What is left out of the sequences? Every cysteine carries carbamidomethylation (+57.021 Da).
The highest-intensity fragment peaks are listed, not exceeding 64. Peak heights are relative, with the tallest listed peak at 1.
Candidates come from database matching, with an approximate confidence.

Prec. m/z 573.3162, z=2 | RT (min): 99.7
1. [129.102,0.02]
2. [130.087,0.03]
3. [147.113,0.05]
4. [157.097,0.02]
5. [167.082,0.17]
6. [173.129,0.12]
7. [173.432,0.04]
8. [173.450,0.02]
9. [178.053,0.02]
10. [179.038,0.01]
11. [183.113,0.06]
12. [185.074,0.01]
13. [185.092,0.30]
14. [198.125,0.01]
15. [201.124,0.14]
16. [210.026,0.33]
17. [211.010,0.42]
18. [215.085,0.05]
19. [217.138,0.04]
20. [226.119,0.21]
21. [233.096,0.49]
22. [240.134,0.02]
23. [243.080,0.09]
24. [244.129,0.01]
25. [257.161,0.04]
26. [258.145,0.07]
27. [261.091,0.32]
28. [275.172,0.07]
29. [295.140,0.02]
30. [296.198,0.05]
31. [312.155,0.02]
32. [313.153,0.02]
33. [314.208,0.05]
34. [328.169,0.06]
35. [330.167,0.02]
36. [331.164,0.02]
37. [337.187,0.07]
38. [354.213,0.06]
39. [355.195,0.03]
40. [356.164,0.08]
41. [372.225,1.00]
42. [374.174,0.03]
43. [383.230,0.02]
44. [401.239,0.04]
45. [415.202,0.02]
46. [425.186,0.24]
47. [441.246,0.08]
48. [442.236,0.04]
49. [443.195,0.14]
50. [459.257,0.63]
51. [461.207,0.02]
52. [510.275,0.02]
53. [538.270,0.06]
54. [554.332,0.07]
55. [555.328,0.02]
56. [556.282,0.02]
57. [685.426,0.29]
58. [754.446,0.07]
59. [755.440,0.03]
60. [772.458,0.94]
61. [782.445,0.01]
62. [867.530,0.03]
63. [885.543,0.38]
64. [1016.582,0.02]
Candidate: EMISLLSPQK (confidence 99%)
Error: +1.4 ppm
From protein: Afadin- and alpha-actinin-binding protein (Ssx2ip, Q8VC66)
Organism: Mus musculus
Measured neutral mass: 1144.618 Da
Residues whose order the peaks leave open: none
Ion assignments:
ion	m/z
y1-H2O	129.102
y1-NH3	130.087
y1	147.113
int. SP-CO	157.097
int. SP-H2O	167.082
int. IS-CO	173.129
int. IS-H2O	183.113
int. SP	185.092
int. PQ-CO	198.125
int. IS	201.124
int. PQ	226.119
a2	233.096
b2-H2O	243.080
y2-H2O	257.161
y2-NH3	258.145
b2	261.091
y2	275.172
int. SPQ-H2O	295.140
int. ISL-H2O	296.198
int. SPQ	313.153
int. ISL	314.208
y3-H2O	354.213
y3-NH3	355.195
b3-H2O	356.164
y3	372.225
b3	374.174
int. SLLS	401.239
y4-H2O	441.246
b4-H2O	443.195
y4	459.257
b4	461.207
y5-H2O	554.332
b5-H2O	556.282
y6	685.426
y7-H2O	754.446
y7	772.458
y8-H2O	867.530
y8	885.543
y9	1016.582

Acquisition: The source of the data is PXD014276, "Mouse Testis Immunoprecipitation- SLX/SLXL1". The sample is from Mus musculus. The sample: material: testis lysate; treatment: SLX/SLXL1 antibody immunoprecipitation. Protease: trypsin. Fragmentation method: HCD.